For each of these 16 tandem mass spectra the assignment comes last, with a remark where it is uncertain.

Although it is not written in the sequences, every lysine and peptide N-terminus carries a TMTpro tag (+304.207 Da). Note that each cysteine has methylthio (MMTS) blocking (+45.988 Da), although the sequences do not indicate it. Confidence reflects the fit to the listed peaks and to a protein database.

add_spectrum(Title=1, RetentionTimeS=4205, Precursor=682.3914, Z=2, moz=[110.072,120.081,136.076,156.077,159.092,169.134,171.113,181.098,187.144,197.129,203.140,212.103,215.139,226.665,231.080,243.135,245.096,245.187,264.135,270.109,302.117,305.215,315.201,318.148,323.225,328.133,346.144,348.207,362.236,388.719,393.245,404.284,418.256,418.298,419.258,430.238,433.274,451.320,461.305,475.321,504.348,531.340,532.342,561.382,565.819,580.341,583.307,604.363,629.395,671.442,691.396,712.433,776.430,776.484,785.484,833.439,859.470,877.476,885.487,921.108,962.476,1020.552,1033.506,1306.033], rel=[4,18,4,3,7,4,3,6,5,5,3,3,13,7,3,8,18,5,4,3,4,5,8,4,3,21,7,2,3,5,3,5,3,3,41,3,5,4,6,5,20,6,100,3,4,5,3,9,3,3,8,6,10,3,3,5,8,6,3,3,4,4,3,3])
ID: NIPM(ox)TLELL - firm
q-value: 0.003
Marked peaks:
  245.187 y2
  305.215 cleaved tag
  328.133 int PM(ox)T-H2O
  346.144 int PM(ox)T
  419.258 b1
  504.348 a2
  532.342 b2
  629.395 b3
  712.433 b4-CH4SO
  776.430 b4
  859.470 b5-H2O
  877.476 b5

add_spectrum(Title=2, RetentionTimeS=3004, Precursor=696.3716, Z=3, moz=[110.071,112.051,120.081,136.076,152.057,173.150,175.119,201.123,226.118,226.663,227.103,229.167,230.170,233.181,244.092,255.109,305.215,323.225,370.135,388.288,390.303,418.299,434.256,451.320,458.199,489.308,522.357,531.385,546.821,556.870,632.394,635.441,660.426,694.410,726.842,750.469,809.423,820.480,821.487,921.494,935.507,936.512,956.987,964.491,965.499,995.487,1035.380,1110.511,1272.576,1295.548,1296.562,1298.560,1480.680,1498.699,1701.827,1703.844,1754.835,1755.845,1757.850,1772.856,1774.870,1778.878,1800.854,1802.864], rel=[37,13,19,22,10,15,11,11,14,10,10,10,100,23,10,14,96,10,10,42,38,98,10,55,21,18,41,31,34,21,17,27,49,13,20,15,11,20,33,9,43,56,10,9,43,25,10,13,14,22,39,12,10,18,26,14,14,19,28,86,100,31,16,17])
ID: LLECADDRADLAK - firm
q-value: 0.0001
Marked peaks:
  305.215 cleaved tag
  390.303 a1
  418.299 b1
  451.320 y1
  458.199 int ADDR
  489.308 y6^2+
  522.357 y2
  531.385 b2
  546.821 y7^2+
  635.441 y3
  660.426 b3
  726.842 b10^2+
  750.469 y4
  809.423 b4
  995.487 b6
  1110.511 b7

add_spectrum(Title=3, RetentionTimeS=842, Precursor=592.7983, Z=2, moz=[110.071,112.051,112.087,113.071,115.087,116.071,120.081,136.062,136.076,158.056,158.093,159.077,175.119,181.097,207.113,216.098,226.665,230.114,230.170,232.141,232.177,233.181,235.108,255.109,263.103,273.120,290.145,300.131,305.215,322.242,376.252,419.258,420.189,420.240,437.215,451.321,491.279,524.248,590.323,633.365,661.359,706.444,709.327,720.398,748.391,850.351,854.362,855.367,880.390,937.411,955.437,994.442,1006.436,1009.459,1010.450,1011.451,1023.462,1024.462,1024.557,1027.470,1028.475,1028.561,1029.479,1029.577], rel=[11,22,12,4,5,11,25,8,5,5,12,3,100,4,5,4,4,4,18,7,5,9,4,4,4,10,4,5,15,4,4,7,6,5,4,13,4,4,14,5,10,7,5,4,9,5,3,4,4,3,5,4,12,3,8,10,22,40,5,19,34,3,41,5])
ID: GGGGGASFDR - firm
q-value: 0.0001
Marked peaks:
  112.087 immonium R-NH3
  120.081 immonium F
  158.093 y1-NH3
  175.119 y1
  216.098 int GAS
  273.120 y2-NH3
  290.145 y2
  305.215 cleaved tag
  419.258 b2
  420.189 y3-NH3
  437.215 y3
  524.248 y4
  590.323 b5
  633.365 a6
  661.359 b6
  709.327 y7
  720.398 a7
  748.391 b7

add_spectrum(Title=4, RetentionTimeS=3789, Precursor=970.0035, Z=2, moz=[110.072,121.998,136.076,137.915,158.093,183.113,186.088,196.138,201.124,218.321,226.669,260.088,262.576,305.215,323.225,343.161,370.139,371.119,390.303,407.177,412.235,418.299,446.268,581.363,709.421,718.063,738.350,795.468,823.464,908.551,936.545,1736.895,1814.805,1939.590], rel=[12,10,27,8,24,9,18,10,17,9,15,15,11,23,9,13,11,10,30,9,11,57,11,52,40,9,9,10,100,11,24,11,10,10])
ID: IYQNIQDGSLDLNAA - fair
Marked peaks:
  136.076 immonium Y
  158.093 int NA-CO
  183.113 int SL-H2O
  186.088 int NA
  201.124 int SL
  260.088 int DGS
  305.215 cleaved tag
  343.161 int DLN
  390.303 a1
  418.299 b1
  581.363 b2
  709.421 b3
  795.468 a4
  823.464 b4
  908.551 a5
  936.545 b5

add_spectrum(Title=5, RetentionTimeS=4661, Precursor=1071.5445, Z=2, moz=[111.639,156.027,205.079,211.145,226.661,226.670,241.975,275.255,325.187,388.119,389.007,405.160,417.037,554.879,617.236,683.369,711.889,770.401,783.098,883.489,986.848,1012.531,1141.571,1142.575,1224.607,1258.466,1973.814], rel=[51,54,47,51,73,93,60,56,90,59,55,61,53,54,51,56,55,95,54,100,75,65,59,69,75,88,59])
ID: YNTSIEEM(ox)PLNVADLI - fair
Marked peaks:
  325.187 int PLN
  683.369 b3
  770.401 b4
  883.489 b5
  1012.531 b6
  1141.571 b7
  1142.575 b7 13C
  1224.607 b8-CH4SO

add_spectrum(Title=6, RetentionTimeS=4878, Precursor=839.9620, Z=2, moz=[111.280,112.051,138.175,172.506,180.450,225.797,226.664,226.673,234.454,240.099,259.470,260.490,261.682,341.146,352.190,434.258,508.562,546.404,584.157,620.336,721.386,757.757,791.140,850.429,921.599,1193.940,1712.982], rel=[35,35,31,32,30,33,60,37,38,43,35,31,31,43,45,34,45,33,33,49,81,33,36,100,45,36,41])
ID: EWTEQETLLLL - speculative
Marked peaks:
  434.258 b1
  620.336 b2
  721.386 b3
  850.429 b4

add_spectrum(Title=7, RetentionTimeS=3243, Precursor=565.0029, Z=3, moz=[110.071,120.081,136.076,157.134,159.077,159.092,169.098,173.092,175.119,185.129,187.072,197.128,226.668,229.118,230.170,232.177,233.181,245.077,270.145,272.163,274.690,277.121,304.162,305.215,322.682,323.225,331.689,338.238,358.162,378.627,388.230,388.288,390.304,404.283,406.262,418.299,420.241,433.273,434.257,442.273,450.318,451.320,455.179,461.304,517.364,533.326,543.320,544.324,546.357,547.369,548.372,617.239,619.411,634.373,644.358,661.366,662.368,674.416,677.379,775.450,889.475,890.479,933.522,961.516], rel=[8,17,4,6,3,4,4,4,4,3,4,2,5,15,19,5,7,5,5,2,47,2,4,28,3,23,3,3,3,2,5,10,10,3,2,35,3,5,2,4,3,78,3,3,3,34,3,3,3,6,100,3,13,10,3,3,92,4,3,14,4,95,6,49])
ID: IDELDAIAPK - firm
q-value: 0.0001
Marked peaks:
  157.134 int AI-CO
  159.077 int DA-CO
  169.098 int AP
  185.129 int AI
  187.072 int DA
  229.118 int LD
  245.077 int DE
  274.690 y2^2+
  305.215 cleaved tag
  358.162 int DEL
  390.304 a1
  418.299 b1
  451.320 y1
  533.326 b2
  548.372 y2
  619.411 y3
  634.373 a3
  644.358 b3-H2O
  662.368 b3
  775.450 b4
  890.479 b5
  933.522 a6
  961.516 b6

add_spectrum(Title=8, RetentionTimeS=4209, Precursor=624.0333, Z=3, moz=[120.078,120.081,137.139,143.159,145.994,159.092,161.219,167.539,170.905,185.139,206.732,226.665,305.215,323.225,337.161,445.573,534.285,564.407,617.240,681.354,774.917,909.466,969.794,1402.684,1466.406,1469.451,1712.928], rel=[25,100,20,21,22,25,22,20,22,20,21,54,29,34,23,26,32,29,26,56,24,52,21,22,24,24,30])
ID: DNFVELVANLK - tentative
Marked peaks:
  120.081 immonium F
  305.215 cleaved tag
  534.285 b2
  564.407 y2
  681.354 b3
  909.466 b5

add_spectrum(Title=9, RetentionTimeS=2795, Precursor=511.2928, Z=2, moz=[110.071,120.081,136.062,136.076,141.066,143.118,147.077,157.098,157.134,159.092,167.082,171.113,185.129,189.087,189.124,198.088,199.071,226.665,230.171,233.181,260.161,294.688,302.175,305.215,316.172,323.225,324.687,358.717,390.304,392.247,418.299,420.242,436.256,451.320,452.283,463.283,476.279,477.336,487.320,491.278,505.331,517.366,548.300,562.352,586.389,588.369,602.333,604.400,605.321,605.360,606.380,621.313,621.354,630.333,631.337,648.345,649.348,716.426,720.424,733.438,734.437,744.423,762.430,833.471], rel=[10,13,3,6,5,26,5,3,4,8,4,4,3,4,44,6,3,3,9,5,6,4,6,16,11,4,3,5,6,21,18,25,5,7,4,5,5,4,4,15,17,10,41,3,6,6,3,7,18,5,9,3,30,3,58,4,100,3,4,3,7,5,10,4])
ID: DAGTIAGL - firm
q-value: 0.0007
Marked peaks:
  157.134 int IA-CO
  171.113 y2-H2O
  185.129 int IA
  189.124 y2
  260.161 y3
  305.215 cleaved tag
  392.247 a1
  420.242 b1
  463.283 a2
  491.278 b2
  548.300 b3
  621.354 a4
  631.337 b4-H2O
  649.348 b4
  734.437 a5
  744.423 b5-H2O
  762.430 b5
  833.471 b6

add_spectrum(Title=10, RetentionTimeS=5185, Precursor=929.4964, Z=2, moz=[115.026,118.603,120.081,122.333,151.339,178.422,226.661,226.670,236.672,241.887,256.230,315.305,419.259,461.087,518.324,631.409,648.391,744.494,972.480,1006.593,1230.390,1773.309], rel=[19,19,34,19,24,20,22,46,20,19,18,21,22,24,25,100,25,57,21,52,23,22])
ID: NVLIFDLGGGTFDVS - good
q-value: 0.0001
Marked peaks:
  120.081 immonium F
  419.259 b1
  518.324 b2
  631.409 b3
  744.494 b4
  1006.593 b6

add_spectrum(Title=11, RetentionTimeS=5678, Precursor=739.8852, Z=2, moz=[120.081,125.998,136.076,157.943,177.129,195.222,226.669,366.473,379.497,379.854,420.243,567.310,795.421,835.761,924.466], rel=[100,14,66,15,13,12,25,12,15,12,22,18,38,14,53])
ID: DFLDEYIFL - firm
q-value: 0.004
Marked peaks:
  120.081 immonium F
  136.076 immonium Y
  420.243 b1
  567.310 b2
  795.421 b4
  924.466 b5

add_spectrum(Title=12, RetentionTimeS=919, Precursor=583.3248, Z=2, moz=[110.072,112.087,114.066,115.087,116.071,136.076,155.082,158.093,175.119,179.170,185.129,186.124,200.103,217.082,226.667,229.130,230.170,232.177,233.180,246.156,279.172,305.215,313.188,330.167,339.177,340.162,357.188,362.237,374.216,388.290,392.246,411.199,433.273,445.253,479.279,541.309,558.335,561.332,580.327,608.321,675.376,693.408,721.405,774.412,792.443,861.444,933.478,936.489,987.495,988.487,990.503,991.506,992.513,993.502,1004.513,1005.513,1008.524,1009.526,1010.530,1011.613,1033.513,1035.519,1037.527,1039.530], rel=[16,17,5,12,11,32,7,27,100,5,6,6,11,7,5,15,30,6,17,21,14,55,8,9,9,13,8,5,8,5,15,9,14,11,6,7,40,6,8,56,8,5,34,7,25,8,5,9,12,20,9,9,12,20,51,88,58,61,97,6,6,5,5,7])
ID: SSELAQAR - firm
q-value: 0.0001
Marked peaks:
  112.087 immonium R-NH3
  158.093 y1-NH3
  175.119 y1
  229.130 y2-NH3
  246.156 y2
  305.215 cleaved tag
  313.188 int LAQ
  330.167 int SEL
  357.188 y3-NH3
  374.216 y3
  392.246 b1
  445.253 y4
  479.279 b2
  541.309 y5-NH3
  558.335 y5
  580.327 a3
  608.321 b3
  693.408 a4
  721.405 b4
  774.412 y7
  792.443 b5

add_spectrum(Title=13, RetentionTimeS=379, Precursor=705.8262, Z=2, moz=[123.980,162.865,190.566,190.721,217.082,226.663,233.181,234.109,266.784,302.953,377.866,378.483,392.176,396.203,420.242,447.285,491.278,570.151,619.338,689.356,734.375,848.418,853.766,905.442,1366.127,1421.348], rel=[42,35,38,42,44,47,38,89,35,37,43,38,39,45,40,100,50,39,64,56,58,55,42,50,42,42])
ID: GSGGGGGGGGQGSTN - good
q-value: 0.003
Marked peaks:
  217.082 y2-NH3
  234.109 y2
  734.375 b7
  848.418 b9
  905.442 b10

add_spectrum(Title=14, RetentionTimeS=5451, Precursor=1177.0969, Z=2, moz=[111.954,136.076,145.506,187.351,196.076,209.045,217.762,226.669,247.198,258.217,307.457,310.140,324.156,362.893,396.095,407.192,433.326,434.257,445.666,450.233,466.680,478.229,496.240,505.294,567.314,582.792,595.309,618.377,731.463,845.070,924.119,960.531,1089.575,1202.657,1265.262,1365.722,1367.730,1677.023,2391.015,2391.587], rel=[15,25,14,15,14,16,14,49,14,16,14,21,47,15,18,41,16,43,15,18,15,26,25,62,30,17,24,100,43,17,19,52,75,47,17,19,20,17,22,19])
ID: EAILNDEIYCPPETAVLL - good
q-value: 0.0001
Marked peaks:
  136.076 immonium Y
  324.156 int PPE
  434.257 b1
  496.240 int PPETA
  505.294 b2
  595.309 int PPETAV
  618.377 b3
  731.463 b4
  960.531 b6
  1089.575 b7
  1202.657 b8
  1365.722 b9

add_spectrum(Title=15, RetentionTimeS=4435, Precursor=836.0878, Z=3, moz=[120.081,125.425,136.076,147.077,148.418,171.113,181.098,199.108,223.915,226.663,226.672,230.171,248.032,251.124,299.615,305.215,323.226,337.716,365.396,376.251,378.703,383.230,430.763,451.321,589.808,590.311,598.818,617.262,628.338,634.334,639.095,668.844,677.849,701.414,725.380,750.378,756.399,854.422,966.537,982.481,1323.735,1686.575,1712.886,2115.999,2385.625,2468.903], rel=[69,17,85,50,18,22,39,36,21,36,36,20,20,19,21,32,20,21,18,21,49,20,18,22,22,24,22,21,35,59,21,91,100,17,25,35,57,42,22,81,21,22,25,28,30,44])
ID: ADHQPLTEASYVNLPTIALC - good
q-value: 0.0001
Marked peaks:
  136.076 immonium Y
  171.113 int PT-CO
  181.098 int PT-H2O
  199.108 int PT
  305.215 cleaved tag
  376.251 b1
  378.703 b4^2+
  383.230 int PTIA
  589.808 b8-H2O^2+
  590.311 b8-NH3^2+
  598.818 b8^2+
  628.338 b3
  634.334 b9^2+
  668.844 b10-H2O^2+
  677.849 b10^2+
  750.378 b11-H2O^2+
  756.399 b4
  966.537 b6

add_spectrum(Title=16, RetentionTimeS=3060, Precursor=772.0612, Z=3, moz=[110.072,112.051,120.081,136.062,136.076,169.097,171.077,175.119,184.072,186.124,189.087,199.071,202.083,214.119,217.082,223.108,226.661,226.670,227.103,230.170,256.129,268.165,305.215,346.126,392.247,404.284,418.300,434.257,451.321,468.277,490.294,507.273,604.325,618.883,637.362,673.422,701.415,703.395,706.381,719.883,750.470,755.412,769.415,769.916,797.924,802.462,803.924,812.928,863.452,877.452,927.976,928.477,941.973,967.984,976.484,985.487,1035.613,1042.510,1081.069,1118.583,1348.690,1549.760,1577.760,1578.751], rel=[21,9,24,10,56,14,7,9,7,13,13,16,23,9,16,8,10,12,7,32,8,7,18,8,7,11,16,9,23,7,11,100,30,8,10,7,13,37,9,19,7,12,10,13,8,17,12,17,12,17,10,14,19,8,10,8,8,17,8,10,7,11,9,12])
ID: SDPVVSYRETVSEESNVL - firm
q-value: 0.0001
Marked peaks:
  136.076 immonium Y
  305.215 cleaved tag
  346.126 int SEE
  392.247 b1
  507.273 b2
  604.325 b3
  703.395 b4
  719.883 b10^2+
  769.415 b11^2+
  769.916 b11^2+ 13C
  802.462 b5
  803.924 b12-H2O^2+
  812.928 b12^2+
  877.452 b13^2+
  941.973 b14^2+
  976.484 b15-H2O^2+
  985.487 b15^2+
  1042.510 b16^2+

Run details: The sample comes from Homo sapiens. Conditions of this sample: strain: LNCaP; material: nuclear lysate. Peptides were generated by digestion with trypsin. How were the spectra acquired? On Orbitrap Exploris 480, using HCD.